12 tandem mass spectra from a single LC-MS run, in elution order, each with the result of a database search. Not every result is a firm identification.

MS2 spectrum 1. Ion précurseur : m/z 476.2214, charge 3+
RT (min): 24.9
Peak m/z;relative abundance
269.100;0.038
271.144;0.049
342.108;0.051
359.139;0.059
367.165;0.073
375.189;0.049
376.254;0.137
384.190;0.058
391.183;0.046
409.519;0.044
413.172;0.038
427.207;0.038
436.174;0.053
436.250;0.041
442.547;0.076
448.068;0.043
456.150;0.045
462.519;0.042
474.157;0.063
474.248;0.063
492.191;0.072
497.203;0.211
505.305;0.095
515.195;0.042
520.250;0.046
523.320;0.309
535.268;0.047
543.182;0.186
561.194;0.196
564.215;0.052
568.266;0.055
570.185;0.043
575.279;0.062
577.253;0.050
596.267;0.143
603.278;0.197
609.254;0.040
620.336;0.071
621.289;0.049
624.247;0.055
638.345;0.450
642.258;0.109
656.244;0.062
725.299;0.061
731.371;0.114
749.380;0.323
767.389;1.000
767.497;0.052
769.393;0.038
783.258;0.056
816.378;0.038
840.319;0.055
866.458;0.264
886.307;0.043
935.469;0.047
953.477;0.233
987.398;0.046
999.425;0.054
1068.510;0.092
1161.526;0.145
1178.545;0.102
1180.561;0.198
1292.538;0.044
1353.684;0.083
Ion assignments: 376.254 -> y3 +KTK | 523.320 -> y4 +F | 638.345 -> y5 +D | 767.389 -> y6 +E | 866.458 -> y7 +V | 953.477 -> y8 +S | 1068.510 -> y9 +D | 359.139 -> b3 +T(-h2o)M(ox)Q | 474.157 -> b4 +D | 561.194 -> b5 +S | 505.305 -> y4-18 | 620.336 -> y5-18 | 749.380 -> y6-18 | 375.189 -> y6-18^2+ | 935.469 -> y8-18 | 1178.545 -> y10-18 | 342.108 -> b3-17 | 456.150 -> b4-18 | 543.182 -> b5-18 | 596.267 -> b6-64 | 642.258 -> b6-18 | 886.307 -> b8-18 | 987.398 -> b9-64
Putative peptide: T(-h2o)M(ox)QDSVEDFKTK
How sure: favoured, 70%
Alternatives: TM(ox)QD(-h2o)SVEDFKTK [outside chance, 10%]; something else [outside chance, 20%]

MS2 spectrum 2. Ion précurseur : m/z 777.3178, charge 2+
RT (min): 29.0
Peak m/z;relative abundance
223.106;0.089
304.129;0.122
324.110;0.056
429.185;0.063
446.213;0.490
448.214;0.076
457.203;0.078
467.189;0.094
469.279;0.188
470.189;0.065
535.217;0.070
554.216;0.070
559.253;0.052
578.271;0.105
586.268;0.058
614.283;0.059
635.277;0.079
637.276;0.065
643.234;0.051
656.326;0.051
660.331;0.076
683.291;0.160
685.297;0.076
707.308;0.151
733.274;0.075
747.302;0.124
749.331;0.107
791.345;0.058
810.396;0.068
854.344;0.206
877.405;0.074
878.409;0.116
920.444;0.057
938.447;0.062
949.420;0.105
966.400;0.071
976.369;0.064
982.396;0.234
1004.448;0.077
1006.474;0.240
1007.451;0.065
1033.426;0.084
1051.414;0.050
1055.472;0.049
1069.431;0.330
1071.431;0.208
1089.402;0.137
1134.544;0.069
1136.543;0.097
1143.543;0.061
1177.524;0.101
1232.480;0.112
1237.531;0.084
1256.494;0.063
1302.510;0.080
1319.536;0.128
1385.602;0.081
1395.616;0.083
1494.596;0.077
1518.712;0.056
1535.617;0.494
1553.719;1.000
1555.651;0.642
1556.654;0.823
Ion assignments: 578.271 -> y4 | 707.308 -> y5 +E | 854.344 -> y6 +M(ox) | 982.396 -> y7 +Q | 1069.431 -> y8 +S | 535.217 -> y8^2+ | 1232.480 -> y9 +Y | 1319.536 -> y10 +S | 976.369 -> b8 | 446.213 -> y3-18 | 1051.414 -> y8-18 | 1302.510 -> y10-17 | 304.129 -> b3-18 | 467.189 -> b4-18 | 554.216 -> b5-18
Putative peptide: FSSYSQM(ox)ENW(ox)SR
How sure: favoured, 70%
Alternatives: something else [outside chance, 30%]

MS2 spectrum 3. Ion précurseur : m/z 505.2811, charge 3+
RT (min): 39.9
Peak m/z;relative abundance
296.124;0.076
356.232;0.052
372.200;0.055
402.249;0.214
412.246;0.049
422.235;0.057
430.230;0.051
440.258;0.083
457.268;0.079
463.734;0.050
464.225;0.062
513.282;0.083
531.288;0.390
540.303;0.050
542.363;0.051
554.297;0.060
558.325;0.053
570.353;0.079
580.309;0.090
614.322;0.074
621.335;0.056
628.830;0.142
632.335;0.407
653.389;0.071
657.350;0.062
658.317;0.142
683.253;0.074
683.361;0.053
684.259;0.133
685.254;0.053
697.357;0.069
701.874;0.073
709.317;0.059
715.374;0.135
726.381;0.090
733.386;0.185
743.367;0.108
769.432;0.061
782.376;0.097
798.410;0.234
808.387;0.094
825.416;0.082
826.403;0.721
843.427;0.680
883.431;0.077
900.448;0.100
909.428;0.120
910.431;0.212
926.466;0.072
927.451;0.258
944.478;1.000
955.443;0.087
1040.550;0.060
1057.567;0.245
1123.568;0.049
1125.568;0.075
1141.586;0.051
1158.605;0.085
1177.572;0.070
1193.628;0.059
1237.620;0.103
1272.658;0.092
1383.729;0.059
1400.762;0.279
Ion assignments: 402.249 -> y3 +NLR | 531.288 -> y4 +E | 632.335 -> y5 +T | 715.374 -> y6 +T(-h2o) | 843.427 -> y7 +Q | 944.478 -> y8 +T | 1057.567 -> y9 +L | 1158.605 -> y10 +T | 1272.658 -> y11 +N | 1400.762 -> y12 +K | 356.232 -> b3 +LKN | 457.268 -> b4 +T | 570.353 -> b5 +L | 513.282 -> y4-18 | 614.322 -> y5-18 | 697.357 -> y6-18 | 825.416 -> y7-18 | 826.403 -> y7-17 | 926.466 -> y8-18 | 927.451 -> y8-17 | 463.734 -> y8-18^2+ | 464.225 -> y8-17^2+ | 1040.550 -> y9-17 | 1141.586 -> y10-17 | 1383.729 -> y12-17 | 440.258 -> b4-17 | 653.389 -> b6-18 | 542.363 -> a5 | 430.230 -> int NTLT
Putative peptide: LKNTLTQT(-h2o)TENLR
How sure: probable, 85%
Alternatives: something else [outside chance, 15%]
Modifications: dehydration on T8 | Error: -3.0 ppm | Bond coverage: 10 of 12

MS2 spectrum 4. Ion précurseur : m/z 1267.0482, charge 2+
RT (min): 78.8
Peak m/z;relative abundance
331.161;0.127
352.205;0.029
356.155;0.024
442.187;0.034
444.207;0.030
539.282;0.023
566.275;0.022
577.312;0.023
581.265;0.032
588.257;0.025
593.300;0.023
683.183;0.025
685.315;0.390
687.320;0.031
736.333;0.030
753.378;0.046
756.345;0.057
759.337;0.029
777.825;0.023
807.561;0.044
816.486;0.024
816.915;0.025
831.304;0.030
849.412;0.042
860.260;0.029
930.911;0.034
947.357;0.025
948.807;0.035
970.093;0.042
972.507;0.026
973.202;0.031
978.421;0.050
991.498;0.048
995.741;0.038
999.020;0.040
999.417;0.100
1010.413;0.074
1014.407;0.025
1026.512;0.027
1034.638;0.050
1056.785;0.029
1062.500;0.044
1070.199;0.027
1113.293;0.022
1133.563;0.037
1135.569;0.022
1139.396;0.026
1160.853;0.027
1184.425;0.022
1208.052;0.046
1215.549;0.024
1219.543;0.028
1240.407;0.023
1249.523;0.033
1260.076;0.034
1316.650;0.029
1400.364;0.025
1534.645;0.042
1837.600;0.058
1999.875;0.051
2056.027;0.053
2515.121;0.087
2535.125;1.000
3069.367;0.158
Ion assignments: 331.161 -> y3 +PQS | 588.257 -> y5 +QE | 685.315 -> y6 +P | 756.345 -> y7 +A | 999.417 -> y10 +GGE | 444.207 -> b4 | 1219.543 -> b11 | 1534.645 -> b14 +GEE | 442.187 -> y4-18 | 539.282 -> b5-18
Putative peptide: DNLTLW(kyn)TADNAGEEGGEAPQEPQS
How sure: outside chance, 35%
Alternatives: something else [favoured, 65%]

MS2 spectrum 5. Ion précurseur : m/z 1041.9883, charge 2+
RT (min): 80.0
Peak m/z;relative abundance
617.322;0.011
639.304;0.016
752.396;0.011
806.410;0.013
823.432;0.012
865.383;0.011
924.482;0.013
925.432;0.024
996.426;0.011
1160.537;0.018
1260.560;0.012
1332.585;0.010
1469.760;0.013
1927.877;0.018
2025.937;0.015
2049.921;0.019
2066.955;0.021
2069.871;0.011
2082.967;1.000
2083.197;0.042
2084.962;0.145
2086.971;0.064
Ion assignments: 996.426 -> y9 | 1260.560 -> y11 +TY | 2025.937 -> y20 | 639.304 -> b8 | 752.396 -> b9 +L | 823.432 -> b10 +A | 924.482 -> b11 +T | 2082.967 -> parent
Putative peptide: GPP(ox)GVSGALATYAAENSDSFR
How sure: outside chance, 35%
Alternatives: something else [favoured, 65%]

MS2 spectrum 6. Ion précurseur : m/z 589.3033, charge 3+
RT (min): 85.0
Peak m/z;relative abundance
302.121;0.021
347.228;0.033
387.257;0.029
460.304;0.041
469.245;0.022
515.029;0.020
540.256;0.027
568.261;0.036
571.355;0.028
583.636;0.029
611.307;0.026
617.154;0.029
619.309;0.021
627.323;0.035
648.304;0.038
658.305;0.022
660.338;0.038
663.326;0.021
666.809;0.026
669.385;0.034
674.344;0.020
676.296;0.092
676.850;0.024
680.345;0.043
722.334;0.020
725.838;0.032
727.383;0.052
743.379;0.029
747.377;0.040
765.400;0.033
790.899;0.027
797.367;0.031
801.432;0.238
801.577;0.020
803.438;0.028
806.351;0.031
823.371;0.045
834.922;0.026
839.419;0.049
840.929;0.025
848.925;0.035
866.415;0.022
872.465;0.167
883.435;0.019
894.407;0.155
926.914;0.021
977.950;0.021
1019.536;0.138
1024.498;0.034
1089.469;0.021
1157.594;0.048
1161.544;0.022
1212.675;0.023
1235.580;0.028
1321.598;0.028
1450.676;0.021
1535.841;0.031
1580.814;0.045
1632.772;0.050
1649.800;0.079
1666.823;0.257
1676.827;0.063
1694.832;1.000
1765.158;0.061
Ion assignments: 347.228 -> y3 +TVK | 460.304 -> y4 +L | 801.432 -> y7 +PDE | 872.465 -> y8 +A | 1019.536 -> y9 +F | 1666.823 -> y15 | 747.377 -> b7 | 676.850 -> y12-17^2+ | 1649.800 -> y15-17 | 583.636 -> parent-17^3+
Putative peptide: VSLD(-h2o)VNHFAPDELTVK
How sure: outside chance, 20%
Alternatives: VS(-h2o)LDVNHFAPDELTVK [outside chance, 15%]; something else [favoured, 65%]

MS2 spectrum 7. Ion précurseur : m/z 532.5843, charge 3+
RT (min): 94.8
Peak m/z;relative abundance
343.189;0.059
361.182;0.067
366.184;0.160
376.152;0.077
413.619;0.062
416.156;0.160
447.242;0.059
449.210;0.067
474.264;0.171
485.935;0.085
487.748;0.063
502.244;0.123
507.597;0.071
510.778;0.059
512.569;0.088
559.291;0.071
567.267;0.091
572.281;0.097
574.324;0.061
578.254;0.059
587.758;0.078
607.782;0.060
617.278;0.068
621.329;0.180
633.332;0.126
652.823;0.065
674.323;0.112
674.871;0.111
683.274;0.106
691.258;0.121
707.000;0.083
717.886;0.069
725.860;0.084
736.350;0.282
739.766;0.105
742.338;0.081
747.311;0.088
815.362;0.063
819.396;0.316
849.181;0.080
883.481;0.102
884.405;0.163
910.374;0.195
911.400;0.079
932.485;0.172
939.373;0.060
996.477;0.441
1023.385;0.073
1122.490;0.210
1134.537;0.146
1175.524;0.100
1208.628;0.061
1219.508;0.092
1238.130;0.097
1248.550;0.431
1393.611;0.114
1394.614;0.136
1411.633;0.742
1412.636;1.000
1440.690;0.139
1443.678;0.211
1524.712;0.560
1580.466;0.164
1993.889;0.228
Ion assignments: 361.182 -> y3 +ADR | 474.264 -> y4 +L | 621.329 -> y5 +F | 736.350 -> y6 +D | 996.477 -> y8 +LM(ox) | 567.267 -> y9^2+ +H | 1248.550 -> y10 +D | 1411.633 -> y11 +Y | 1524.712 -> y12 +L | 1122.490 -> b9 | 819.396 -> y7-64 | 1393.611 -> y11-18 | 1394.614 -> y11-17 | 376.152 -> int LM(ox)D | 416.156 -> int YDH | 1412.636 -> y11 isotope
Putative peptide: ALYDHLM(ox)DFLADR
How sure: secure, 99%
Modifications: oxidation on M7 | Error: -8.7 ppm | Bond coverage: 9 of 12 | Peptide ends: one end was not made by the enzyme

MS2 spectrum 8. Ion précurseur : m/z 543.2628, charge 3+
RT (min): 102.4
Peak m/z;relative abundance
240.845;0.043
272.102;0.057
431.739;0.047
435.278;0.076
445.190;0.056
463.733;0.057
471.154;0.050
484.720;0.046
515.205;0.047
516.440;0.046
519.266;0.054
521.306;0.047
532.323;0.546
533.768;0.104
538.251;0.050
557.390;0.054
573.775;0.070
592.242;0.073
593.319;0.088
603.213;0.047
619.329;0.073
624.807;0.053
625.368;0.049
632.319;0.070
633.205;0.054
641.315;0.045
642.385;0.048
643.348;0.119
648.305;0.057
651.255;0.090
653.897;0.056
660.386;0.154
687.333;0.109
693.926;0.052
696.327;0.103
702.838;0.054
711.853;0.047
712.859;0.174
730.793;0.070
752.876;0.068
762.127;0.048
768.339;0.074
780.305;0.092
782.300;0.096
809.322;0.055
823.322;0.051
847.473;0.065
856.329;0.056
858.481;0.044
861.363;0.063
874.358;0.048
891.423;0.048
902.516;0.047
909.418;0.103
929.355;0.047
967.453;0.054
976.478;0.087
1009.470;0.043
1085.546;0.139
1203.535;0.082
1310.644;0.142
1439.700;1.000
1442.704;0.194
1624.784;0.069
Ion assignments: 435.278 -> y3 +FLR | 532.323 -> y4 +P | 660.386 -> y5 +Q | 463.733 -> y7^2+ +E(al)I | 445.190 -> b4 | 643.348 -> y5-17 | 533.768 -> y9-18^2+ | 648.305 -> y11-17^2+
Putative peptide: SVEEVASEIQPFLR with an aluminium ion in place of three protons (+23.958 Da) (unlocalised)
How sure: uncertain, 40%
Alternatives: something else [uncertain, 60%]

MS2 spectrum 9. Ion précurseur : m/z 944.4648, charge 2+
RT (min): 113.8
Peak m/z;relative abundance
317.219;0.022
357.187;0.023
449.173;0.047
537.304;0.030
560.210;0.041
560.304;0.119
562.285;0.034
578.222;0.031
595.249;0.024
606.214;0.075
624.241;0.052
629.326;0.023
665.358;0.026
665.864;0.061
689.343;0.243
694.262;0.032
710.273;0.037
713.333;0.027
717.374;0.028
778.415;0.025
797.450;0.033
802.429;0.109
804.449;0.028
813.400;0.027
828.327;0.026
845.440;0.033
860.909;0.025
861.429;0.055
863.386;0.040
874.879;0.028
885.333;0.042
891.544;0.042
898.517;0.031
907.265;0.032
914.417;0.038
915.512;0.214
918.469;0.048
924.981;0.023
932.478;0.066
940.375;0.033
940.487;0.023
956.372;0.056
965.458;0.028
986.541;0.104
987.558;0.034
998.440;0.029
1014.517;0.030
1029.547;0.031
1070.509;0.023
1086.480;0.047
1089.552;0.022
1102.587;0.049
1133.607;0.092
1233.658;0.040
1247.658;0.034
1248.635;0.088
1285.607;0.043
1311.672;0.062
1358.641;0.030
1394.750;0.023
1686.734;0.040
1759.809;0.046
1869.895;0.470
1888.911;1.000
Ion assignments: 560.304 -> y5 | 689.343 -> y6 +E | 802.429 -> y7 +L | 915.512 -> y8 +L | 986.541 -> y9 +A | 1133.607 -> y10 +F | 1247.658 -> y11 +N | 1394.750 -> y12 +F | 1086.480 -> b9 | 624.241 -> b5-17 | 885.333 -> b7-17 | 956.372 -> b8-17
Putative peptide: QYN(deam)SFNFALLEDVQAK
How sure: uncertain, 55%
Alternatives: QYNSFN(deam)FALLEDVQAK [outside chance, 35%]; Q(deam)YNSFNFALLEDVQAK [outside chance, 5%]

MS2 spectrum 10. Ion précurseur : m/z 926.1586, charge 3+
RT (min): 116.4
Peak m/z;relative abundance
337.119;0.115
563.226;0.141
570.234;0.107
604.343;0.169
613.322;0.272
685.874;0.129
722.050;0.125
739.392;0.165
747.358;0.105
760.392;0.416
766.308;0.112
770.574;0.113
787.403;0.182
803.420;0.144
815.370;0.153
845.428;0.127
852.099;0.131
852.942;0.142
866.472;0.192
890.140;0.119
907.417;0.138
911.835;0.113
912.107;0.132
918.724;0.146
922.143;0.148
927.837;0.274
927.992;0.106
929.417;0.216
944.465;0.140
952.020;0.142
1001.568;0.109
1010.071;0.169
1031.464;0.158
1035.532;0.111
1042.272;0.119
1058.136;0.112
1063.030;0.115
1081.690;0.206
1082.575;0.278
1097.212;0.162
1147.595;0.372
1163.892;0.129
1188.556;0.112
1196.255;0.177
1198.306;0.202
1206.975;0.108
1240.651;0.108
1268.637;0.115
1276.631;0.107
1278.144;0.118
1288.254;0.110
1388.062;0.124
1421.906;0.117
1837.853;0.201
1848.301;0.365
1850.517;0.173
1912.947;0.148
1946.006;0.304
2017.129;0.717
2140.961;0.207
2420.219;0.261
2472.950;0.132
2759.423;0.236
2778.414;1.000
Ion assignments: no ion series assigned
Putative peptide: none found

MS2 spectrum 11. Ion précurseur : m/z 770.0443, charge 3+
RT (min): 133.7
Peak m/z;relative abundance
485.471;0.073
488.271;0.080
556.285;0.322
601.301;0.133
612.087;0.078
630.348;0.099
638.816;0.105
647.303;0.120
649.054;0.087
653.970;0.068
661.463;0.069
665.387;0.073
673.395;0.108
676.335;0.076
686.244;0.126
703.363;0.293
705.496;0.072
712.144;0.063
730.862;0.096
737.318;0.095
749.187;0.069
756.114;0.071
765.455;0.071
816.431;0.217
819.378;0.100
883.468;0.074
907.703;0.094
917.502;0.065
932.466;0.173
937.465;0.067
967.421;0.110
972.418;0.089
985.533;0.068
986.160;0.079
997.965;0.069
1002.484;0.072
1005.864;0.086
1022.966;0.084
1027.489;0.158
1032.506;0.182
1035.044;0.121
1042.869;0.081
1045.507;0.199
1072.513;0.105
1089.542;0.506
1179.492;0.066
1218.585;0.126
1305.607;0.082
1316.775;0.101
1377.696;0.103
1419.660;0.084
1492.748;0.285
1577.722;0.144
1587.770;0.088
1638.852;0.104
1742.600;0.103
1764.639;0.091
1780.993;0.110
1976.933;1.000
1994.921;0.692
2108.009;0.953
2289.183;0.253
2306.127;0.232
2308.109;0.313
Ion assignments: 556.285 -> y4 | 703.363 -> y5 +F | 816.431 -> y6 +L | 1032.506 -> y8 +TD | 1089.542 -> y9 +G | 1218.585 -> y10 +E | 1305.607 -> y11 +S | 1994.921 -> y16 | 997.965 -> y16^2+ | 2108.009 -> y17 +I | 638.816 -> b11^2+ | 1377.696 -> b12 +T | 1072.513 -> y9-17 | 1976.933 -> y16-18 | 1045.507 -> y17-18^2+ | 985.533 -> b8-18 | 601.301 -> b10-18^2+ | 1587.770 -> b14-18
Putative peptide: SIIW(ox)RPSFSEGTDLFSFFR
How sure: favoured, 65%
Alternatives: SIIWRP(ox)SFSEGTDLFSFFR [outside chance, 5%]; something else [outside chance, 30%]

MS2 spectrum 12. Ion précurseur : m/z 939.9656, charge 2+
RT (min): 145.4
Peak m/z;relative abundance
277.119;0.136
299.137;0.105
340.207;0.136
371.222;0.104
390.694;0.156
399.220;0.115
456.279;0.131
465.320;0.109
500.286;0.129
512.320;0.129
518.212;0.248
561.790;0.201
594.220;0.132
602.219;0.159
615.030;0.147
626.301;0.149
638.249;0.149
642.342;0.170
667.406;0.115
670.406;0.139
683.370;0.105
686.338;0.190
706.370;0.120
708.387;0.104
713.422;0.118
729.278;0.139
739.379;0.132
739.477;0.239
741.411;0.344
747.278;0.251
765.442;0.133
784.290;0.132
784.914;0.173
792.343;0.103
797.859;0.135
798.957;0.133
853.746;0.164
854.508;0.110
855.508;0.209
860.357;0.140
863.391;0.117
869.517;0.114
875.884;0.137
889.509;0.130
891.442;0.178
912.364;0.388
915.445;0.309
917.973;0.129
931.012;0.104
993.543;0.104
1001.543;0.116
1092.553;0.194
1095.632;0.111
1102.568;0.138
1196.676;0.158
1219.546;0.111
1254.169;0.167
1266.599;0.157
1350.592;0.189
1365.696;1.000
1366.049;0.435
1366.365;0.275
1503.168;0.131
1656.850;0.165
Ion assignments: 784.290 -> y7 | 912.364 -> y8 +Q | 1266.599 -> y11 +QLL | 399.220 -> b4 | 741.411 -> b7 +LTQ | 854.508 -> b8 +L | 1095.632 -> b10 +LQ | 1196.676 -> b11 +T | 277.119 -> y2-18 | 1350.592 -> y12-17
Putative peptide: VADILTQLLQTDDSAEF
How sure: probable, 90%
Modifications: none | Error: -4.9 ppm | Bond coverage: 7 of 16 | Peptide ends: one end was not made by the enzyme

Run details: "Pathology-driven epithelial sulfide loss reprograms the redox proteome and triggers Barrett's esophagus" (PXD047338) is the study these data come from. Material from Homo sapiens was analysed. Biopsies lysed in HEN buffer with NBF-Cl; persulfidated proteins enriched (dimedone-based switch) or total proteome after methanol/chloroform precipitation; trypsin digestion, HLB desalting; nanoLC C18 gradient, timsTOF Pro 2 PASEF DDA; PEAKS Online. Sample conditions: material: esophageal biopsy. Cleaved with trypsin. Note that the instrument was timsTOF Pro 2.